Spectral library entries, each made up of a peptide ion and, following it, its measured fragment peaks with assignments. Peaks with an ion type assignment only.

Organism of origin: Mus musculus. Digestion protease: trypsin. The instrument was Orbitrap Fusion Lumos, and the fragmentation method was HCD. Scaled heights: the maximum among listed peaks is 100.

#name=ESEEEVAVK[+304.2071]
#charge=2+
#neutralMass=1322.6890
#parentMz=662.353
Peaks
102.055 = 12 a1
189.087 = 3 a2
199.071 = 14 b2-H2O
217.082 = 11 b2
229.118 = 4 internal-EV
231.098 = 3 internal-EE-CO
241.082 = 24 internal-EE-H2O
259.093 = 30 internal-EE
305.214 = 5 intact tag
328.114 = 21 b3-H2O
340.150 = 5 internal-EEV-H2O
346.125 = 14 b3
358.160 = 6 internal-EEV
370.125 = 11 internal-EEE-H2O
388.135 = 11 internal-EEE
451.320 = 90 y1
457.157 = 15 b4-H2O
475.167 = 11 b4
550.389 = 61 y2
586.200 = 10 b5-H2O
604.211 = 7 b5
621.426 = 100 y3
685.266 = 3 b6-H2O
703.278 = 3 b6
720.495 = 35 y4
849.537 = 12 y5
978.579 = 5 y6
Estimated confidence: firm

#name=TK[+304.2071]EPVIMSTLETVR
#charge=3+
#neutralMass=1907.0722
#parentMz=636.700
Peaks
104.053 = 18 imm M
175.119 = 24 y1
305.214 = 52 intact tag
380.730 = 28 b4++
534.358 = 55 b2
617.362 = 16 y5
663.400 = 75 b3
718.409 = 27 y6
805.442 = 75 y7
859.526 = 17 b5
936.482 = 100 y8
1049.566 = 68 y9
Estimated confidence: firm

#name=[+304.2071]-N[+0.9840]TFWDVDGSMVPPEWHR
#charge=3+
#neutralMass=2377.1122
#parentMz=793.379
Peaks
104.053 = 7 imm M
120.081 = 7 imm F
159.091 = 12 imm W
175.119 = 8 y1
215.103 = 8 internal-DV
227.103 = 7 internal-PE
302.114 = 9 internal-WD
305.215 = 8 intact tag
330.129 = 6 internal-DVD
362.680 = 12 y5++
411.207 = 21 y6++
420.241 = 20 b1
498.258 = 14 y3
521.290 = 12 b2
668.359 = 39 b3
724.351 = 24 y5
804.382 = 13 y6-NH3
821.406 = 100 y6
854.439 = 19 b4
920.475 = 14 y7
969.463 = 48 b5
1051.519 = 10 y8
1068.531 = 9 b6
1195.559 = 8 y10
1309.597 = 8 b9-H2O
Estimated confidence: firm